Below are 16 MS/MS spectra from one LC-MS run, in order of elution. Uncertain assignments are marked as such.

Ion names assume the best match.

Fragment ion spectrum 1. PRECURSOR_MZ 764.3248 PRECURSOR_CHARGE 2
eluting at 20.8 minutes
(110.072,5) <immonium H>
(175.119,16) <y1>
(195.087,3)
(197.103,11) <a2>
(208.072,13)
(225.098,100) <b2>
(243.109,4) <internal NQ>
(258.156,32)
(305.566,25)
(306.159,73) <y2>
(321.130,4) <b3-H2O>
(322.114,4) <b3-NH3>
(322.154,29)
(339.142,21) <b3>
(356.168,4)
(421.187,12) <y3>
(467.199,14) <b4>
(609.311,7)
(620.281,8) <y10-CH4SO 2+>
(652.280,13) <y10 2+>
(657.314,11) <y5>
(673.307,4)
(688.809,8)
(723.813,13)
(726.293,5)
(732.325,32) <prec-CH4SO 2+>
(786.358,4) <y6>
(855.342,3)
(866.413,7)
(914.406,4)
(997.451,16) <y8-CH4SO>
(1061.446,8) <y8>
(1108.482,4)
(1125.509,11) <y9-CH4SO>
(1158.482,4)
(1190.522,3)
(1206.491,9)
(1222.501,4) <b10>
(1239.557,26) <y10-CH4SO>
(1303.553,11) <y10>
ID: SHNQM(+15.99)QEHVDMR
Certainty: almost certain, 99%
Next best: none close
Precursor mass error: -0.3 ppm
Bonds covered: 8 of 11
Organism: Mus musculus
Measured neutral mass: 1526.635 Da
Cleavage: one end was not made by the enzyme
Residues whose order the peaks leave open: S1-H2, M5-Q6, H8-V9

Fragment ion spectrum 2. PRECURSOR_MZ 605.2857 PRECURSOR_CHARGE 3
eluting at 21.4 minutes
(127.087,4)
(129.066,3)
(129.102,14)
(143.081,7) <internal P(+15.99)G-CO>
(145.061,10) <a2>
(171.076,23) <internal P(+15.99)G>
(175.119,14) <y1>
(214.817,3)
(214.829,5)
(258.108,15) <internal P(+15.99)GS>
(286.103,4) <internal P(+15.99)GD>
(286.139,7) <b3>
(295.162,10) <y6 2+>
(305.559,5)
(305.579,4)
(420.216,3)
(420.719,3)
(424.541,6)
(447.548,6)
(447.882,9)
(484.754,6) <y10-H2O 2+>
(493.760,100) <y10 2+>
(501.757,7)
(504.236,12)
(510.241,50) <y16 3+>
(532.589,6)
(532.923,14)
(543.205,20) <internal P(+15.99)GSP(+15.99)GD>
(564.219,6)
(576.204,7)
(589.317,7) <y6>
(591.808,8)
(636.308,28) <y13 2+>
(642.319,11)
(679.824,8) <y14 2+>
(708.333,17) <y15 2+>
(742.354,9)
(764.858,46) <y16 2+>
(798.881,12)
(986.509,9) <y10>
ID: DGIP(+15.99)GSP(+15.99)GDPGKDGGSGRR
Certainty: about even, 40%
Next best: none close
Measured neutral mass: 1812.835 Da

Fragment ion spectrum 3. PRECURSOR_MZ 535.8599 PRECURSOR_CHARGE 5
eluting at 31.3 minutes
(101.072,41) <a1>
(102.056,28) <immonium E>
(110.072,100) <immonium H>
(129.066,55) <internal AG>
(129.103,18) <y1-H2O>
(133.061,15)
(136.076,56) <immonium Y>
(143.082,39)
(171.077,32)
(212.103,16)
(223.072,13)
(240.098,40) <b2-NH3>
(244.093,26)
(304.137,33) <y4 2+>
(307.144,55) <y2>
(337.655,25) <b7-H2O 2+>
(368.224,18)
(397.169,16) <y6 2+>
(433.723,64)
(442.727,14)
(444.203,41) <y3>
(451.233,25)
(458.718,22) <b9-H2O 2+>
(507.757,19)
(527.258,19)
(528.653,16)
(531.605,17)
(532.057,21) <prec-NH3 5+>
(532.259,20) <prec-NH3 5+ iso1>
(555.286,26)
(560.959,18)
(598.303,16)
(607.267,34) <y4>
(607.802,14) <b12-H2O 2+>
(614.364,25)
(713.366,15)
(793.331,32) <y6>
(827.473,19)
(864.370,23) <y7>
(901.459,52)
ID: QQGSGPHLELQGLHQAQAGEYHC(+57.02)K selected as M+2
Certainty: about even, 60%
Next best: none close
Measured neutral mass: 2674.263 Da (M+2 peak)

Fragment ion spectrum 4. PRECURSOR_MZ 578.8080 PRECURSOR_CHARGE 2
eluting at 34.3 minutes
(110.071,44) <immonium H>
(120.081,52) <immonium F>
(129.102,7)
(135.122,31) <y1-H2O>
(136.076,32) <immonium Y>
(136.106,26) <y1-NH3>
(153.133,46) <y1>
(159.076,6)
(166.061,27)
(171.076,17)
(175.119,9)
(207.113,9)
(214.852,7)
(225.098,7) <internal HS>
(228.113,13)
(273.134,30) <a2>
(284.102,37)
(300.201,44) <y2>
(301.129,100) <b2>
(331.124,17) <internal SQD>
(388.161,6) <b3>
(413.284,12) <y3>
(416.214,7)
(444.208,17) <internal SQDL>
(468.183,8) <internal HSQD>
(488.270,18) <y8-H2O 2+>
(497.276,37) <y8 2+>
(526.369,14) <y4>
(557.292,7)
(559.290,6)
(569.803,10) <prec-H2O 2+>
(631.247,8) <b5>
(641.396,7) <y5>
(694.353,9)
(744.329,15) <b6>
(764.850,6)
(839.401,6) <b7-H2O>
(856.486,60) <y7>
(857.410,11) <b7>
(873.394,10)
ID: YHSQDLLFK(+6.02)
Certainty: almost certain, 99%
Next best: none close
Precursor mass error: -0.5 ppm
Bonds covered: 8 of 8
Organism: Mus musculus
Measured neutral mass: 1155.601 Da
Residues whose order the peaks leave open: none

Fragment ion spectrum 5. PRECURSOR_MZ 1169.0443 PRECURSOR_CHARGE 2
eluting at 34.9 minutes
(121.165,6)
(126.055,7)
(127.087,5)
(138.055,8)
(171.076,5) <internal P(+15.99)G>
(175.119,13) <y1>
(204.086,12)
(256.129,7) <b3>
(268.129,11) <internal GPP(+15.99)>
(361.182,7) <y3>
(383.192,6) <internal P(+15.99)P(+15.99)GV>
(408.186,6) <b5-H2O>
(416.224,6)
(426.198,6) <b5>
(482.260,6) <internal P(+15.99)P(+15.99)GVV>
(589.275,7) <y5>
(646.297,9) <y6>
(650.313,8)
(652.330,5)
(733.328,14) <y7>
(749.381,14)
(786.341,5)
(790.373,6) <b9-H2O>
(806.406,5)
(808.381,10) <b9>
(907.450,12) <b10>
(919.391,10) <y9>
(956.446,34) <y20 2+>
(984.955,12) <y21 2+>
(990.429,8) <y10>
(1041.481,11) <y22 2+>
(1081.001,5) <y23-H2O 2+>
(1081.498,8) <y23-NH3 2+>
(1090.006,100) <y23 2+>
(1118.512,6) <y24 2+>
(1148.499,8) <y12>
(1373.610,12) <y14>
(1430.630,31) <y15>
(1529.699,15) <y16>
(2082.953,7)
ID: TGPP(+15.99)GP(+15.99)P(+15.99)GVVGPQGTAGESGPMGER
Certainty: more likely than not, 75%
Next best: none close
Measured neutral mass: 2336.074 Da

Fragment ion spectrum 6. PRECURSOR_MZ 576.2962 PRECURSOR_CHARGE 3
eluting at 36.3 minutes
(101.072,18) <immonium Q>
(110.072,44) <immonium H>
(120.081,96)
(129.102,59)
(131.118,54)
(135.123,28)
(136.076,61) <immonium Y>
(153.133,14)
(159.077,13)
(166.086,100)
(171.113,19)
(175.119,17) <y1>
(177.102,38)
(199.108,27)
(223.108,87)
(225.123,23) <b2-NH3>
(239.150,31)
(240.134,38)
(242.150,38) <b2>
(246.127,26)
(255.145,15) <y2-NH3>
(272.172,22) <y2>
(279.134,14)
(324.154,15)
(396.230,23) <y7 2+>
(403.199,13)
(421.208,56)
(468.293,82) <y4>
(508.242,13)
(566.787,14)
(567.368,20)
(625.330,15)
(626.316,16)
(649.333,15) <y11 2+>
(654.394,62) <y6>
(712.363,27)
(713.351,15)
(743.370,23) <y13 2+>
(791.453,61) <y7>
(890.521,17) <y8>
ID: IQSTYDQ(+0.98)VHSVPVPR
Certainty: highly likely, 95%
Next best: none close
Precursor mass error: -1.1 ppm
Bonds covered: 8 of 14
Organism: Mus musculus
Measured neutral mass: 1725.867 Da
Residues whose order the peaks leave open: I1-Q2, S3-T4, Y5-Q7, S10-V11, P12-V13

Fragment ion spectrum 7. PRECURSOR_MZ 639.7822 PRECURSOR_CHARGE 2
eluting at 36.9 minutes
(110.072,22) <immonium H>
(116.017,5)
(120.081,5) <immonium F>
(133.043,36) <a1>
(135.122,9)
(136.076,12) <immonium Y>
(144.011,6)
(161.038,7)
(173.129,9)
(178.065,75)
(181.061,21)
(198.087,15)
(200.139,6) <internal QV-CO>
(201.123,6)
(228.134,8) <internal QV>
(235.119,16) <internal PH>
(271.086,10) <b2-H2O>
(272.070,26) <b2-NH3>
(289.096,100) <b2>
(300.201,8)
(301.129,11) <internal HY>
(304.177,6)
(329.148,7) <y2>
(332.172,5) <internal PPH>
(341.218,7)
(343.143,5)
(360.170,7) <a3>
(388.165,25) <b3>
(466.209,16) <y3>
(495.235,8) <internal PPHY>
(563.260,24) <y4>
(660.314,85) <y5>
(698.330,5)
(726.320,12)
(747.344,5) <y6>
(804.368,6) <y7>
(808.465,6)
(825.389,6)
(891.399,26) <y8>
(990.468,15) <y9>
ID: C(+57.02)QVSGSPPHYF
Certainty: almost certain, 99%
Next best: none close
Precursor mass error: -0.0 ppm
Bonds covered: 8 of 10
Organism: Mus musculus
Measured neutral mass: 1277.550 Da
Cleavage: one end was not made by the enzyme
Residues whose order the peaks leave open: C1-Q2, Y10-F11

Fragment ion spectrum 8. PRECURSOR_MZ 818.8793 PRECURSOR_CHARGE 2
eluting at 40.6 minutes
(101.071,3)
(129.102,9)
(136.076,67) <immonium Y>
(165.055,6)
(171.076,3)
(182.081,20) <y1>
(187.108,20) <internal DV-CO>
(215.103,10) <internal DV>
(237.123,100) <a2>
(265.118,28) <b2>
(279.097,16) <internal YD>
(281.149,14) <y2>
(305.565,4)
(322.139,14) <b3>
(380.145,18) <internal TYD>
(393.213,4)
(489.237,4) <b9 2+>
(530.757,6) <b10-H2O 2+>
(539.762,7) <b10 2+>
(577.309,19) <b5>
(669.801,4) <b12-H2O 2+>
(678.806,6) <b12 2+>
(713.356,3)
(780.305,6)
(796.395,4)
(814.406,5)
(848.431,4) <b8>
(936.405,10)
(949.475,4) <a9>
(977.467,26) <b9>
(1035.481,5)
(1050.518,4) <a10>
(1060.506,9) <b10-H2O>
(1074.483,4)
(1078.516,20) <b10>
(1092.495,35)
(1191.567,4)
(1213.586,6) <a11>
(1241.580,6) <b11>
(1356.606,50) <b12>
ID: TYGVRPSSETYDVY
Certainty: almost certain, 99%
Next best: none close
Precursor mass error: +1.5 ppm
Bonds covered: 9 of 13
Organism: Mus musculus
Measured neutral mass: 1635.744 Da
Cleavage: one end was not made by the enzyme
Residues whose order the peaks leave open: T1-Y2, V4-R5, P6-S8

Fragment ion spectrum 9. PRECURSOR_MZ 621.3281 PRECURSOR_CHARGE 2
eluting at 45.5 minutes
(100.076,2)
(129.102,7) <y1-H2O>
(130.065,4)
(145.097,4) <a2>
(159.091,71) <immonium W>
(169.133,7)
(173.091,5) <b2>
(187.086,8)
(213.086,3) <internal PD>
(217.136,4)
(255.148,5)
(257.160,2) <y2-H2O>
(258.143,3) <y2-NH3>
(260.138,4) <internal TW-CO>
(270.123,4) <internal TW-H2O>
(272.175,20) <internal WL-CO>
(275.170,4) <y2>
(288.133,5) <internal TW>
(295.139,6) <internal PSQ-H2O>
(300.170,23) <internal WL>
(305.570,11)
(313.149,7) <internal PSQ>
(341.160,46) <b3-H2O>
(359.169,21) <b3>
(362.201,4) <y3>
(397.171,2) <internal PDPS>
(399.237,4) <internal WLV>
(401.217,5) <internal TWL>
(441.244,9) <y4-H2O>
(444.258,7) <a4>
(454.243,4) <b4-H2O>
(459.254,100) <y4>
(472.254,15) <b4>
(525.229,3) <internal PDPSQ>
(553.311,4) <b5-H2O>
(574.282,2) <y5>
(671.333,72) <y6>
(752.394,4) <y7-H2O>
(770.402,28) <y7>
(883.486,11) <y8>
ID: ATWLVPDPSQK
Certainty: almost certain, 99%
Next best: none close
Precursor mass error: -2.8 ppm
Bonds covered: 8 of 10
Organism: Mus musculus
Measured neutral mass: 1240.642 Da
Cleavage: one end was not made by the enzyme
Residues whose order the peaks leave open: A1-T2, Q10-K11

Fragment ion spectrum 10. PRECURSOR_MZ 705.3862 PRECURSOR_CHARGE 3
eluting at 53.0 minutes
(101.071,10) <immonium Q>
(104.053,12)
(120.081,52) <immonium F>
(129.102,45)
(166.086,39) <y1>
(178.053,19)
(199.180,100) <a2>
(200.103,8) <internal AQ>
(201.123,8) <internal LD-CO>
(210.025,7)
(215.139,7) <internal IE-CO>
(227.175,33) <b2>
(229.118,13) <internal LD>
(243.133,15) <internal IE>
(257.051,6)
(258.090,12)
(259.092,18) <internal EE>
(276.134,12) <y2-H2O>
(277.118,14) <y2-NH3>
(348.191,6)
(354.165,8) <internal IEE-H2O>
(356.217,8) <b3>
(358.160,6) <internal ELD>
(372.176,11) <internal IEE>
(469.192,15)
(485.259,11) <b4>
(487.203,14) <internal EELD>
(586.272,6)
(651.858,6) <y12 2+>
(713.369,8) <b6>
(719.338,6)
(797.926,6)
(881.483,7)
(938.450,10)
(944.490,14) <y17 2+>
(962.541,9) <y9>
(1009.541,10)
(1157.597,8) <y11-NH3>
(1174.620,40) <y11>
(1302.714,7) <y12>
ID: IIEELDVKPDGTRVAIAQF
Certainty: highly likely, 90%
Next best: none close
Precursor mass error: -2.4 ppm
Bonds covered: 8 of 18
Organism: Mus musculus
Measured neutral mass: 2113.137 Da
Cleavage: one end was not made by the enzyme
Residues whose order the peaks leave open: L5-D6, P9-D10, G11-Q18

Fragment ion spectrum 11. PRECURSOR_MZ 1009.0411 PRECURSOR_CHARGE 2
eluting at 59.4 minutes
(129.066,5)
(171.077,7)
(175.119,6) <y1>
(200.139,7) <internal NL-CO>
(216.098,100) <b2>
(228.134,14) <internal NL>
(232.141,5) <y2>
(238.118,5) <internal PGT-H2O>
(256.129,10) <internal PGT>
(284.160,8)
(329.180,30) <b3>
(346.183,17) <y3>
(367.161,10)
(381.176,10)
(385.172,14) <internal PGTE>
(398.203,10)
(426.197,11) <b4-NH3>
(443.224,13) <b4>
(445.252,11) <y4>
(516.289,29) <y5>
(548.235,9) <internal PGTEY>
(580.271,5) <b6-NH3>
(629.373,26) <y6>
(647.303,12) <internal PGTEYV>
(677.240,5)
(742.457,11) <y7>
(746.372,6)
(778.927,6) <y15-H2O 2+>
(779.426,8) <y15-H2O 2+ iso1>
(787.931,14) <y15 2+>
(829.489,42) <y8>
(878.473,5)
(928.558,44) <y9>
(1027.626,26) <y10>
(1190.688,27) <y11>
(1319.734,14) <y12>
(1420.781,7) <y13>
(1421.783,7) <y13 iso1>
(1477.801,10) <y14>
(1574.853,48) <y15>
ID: TNLNPGTEYVVSIIAVNGR
Certainty: almost certain, 99%
Next best: none close
Precursor mass error: +1.8 ppm
Bonds covered: 17 of 18
Organism: Mus musculus
Measured neutral mass: 2016.068 Da
Cleavage: one end was not made by the enzyme
Residues whose order the peaks leave open: T1-N2

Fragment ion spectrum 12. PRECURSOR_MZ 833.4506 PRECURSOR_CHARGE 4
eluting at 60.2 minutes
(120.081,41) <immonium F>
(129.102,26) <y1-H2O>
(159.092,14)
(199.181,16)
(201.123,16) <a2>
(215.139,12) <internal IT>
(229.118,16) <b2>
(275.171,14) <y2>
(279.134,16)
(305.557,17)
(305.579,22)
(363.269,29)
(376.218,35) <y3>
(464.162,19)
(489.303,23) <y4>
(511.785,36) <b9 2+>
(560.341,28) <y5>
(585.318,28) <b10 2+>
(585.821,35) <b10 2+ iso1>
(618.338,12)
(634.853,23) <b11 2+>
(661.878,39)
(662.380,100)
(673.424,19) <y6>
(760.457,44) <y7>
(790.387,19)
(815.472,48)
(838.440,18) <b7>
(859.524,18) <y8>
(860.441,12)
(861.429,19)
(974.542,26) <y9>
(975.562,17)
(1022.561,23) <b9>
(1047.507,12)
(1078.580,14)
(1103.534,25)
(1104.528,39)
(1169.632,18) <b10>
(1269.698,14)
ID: LDERVPQIAFVITGGKSVEDAQDVSLALTQK selected as M+3
Certainty: more likely than not, 80%
Next best: LDERVPQIAFVITGGKSVEDAQ(+0.98)DVSLALTQK selected as M+2 - less likely, 10%
Organism: Mus musculus
Measured neutral mass: 3329.773 Da (M+3 peak)

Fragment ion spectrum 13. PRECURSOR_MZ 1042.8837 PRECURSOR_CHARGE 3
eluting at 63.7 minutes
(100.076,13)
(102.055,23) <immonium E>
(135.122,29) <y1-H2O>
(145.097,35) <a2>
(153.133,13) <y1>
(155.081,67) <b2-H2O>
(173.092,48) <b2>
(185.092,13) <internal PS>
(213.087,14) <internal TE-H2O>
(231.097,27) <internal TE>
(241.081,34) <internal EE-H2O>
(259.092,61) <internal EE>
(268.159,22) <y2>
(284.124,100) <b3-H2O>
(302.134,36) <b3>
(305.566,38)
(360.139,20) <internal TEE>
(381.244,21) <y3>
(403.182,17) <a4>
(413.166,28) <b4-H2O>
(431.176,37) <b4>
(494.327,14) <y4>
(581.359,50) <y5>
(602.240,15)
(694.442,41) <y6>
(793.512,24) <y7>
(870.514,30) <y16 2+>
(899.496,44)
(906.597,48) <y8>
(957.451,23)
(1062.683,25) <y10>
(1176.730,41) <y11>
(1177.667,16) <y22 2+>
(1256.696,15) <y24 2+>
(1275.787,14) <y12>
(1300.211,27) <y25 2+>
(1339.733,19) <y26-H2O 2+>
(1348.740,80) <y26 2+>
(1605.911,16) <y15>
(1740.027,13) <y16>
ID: ATEEPSGTGSDELIK(+6.02)SDQVNGVLVLSLLDK(+6.02)
Certainty: almost certain, 99%
Next best: none close
Precursor mass error: -2.9 ppm
Bonds covered: 19 of 29
Organism: Mus musculus
Measured neutral mass: 3125.629 Da
Residues whose order the peaks leave open: A1-T2, G7-T8, G9-I14, S16-Q18, G21-V22

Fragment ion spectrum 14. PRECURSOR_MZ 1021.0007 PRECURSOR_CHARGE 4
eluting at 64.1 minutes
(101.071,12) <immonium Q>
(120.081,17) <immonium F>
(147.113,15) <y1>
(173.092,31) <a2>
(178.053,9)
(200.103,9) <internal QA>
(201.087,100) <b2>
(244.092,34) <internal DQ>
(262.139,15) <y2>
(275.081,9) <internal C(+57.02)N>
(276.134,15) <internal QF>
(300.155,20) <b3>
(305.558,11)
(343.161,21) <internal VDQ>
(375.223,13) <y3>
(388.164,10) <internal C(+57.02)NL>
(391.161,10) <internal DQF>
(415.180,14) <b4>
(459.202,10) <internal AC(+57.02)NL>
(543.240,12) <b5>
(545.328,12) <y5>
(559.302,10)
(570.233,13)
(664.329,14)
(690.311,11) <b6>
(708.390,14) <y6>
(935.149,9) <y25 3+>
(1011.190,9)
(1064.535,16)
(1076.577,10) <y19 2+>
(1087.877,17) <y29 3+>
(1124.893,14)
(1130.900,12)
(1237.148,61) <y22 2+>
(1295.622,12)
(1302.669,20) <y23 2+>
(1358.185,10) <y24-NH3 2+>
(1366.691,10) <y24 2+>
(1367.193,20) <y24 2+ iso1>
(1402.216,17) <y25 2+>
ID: AEVDQFQAC(+57.02)NLAQMPSHAVMVRPDTNIFTVYGLLDK selected as M+2
Certainty: more likely than not, 65%
Next best: AEVDQFQAC(+57.02)N(+0.98)LAQMPSHAVMVRPDTNIFTVYGLLDK selected as M+1 - less likely, 20%; AEVDQFQ(+0.98)AC(+57.02)NLAQMPSHAVMVRPDTNIFTVYGLLDK selected as M+1 - less likely, 5%
Organism: Mus musculus
Measured neutral mass: 4079.974 Da (M+2 peak)

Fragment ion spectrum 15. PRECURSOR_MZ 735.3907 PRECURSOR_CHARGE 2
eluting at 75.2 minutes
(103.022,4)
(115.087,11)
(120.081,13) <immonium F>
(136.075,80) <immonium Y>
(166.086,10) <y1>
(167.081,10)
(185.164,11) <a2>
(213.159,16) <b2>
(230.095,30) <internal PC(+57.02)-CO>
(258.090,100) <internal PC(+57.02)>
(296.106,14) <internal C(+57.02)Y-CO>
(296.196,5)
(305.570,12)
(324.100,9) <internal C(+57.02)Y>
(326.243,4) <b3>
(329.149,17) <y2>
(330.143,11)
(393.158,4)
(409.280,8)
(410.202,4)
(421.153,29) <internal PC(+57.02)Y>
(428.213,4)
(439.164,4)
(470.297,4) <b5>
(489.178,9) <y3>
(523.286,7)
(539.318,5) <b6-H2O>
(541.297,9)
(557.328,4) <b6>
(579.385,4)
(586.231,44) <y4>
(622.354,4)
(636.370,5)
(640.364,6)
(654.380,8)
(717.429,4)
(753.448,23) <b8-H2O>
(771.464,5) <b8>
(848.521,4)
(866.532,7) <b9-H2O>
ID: VLLGSSLTIPC(+57.02)YF
Certainty: almost certain, 99%
Next best: none close
Precursor mass error: +2.2 ppm
Bonds covered: 9 of 12
Organism: Mus musculus
Measured neutral mass: 1468.767 Da
Cleavage: one end was not made by the enzyme
Residues whose order the peaks leave open: V1-L2, G4-S5, L7-T8

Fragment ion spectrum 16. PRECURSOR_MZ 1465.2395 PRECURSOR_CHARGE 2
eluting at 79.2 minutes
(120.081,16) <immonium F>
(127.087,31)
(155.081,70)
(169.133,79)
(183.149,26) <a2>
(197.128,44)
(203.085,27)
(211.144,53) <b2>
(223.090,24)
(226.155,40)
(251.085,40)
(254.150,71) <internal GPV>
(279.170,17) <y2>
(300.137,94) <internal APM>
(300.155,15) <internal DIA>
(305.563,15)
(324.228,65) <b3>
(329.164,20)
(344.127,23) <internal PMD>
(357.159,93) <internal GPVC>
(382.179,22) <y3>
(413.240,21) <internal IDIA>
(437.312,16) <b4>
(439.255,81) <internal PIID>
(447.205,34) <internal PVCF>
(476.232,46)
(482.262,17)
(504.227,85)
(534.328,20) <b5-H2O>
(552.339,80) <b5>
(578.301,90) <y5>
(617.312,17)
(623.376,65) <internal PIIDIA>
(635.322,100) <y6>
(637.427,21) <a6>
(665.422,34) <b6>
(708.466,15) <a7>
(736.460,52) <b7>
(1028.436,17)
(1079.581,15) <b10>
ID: LPIIDIAPMDIGGAEQEFGVDIGPVCFL
Certainty: highly likely, 90%
Next best: none close
Precursor mass error: -0.3 ppm
Bonds covered: 11 of 27
Organism: Mus musculus
Measured neutral mass: 2928.464 Da
Residues whose order the peaks leave open: L1-P2, P8-D10, I11-I22, P24-V25, F27-L28

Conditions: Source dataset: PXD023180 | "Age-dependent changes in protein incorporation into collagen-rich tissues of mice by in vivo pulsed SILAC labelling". Origin (species): Mus musculus. Sample details: treatment: pulsed SILAC heavy lysine diet. Cleavage enzyme: trypsin. Fragmentation by HCD.